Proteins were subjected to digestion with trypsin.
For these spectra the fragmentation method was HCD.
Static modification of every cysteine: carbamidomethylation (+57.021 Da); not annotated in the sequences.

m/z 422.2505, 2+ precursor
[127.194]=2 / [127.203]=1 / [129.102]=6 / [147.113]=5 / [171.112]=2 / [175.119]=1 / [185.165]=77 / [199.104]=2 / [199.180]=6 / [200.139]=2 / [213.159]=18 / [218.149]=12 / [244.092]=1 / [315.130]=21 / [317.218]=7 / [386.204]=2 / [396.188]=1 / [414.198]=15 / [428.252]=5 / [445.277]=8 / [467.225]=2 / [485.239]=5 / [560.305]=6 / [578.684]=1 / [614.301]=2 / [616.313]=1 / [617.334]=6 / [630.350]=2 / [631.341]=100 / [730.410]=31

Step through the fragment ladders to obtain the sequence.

A precursor at m/z 422.2505 with charge 2+ means a neutral mass of 842.486 Da.

y ladder, starting at 19.018 for water plus a proton, read from the C-terminus:
y1 147.113: +128.095 = K
y2 218.149: +71.036 = A
y3 317.218: +99.069 = V
y4 445.277: +128.059 = Q
y5 560.305: +115.028 = D
y6 631.341: +71.036 = A
y7 730.410: +99.069 = V
From the final y ion to the whole peptide (MH+): 113.08 = L/I

IVADQVAK matches; calculated mass 842.486 Da. The mass differences alone cannot distinguish L from I.

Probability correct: 99%
Assigned peaks:
129.102 → y1-H2O
147.113 → y1
171.112 → internal VA
185.165 → a2
200.139 → y2-H2O
213.159 → b2
218.149 → y2
244.092 → internal DQ
315.130 → internal ADQ
317.218 → y3
414.198 → internal VADQ
428.252 → y4-NH3
445.277 → y4
560.305 → y5
631.341 → y6
730.410 → y7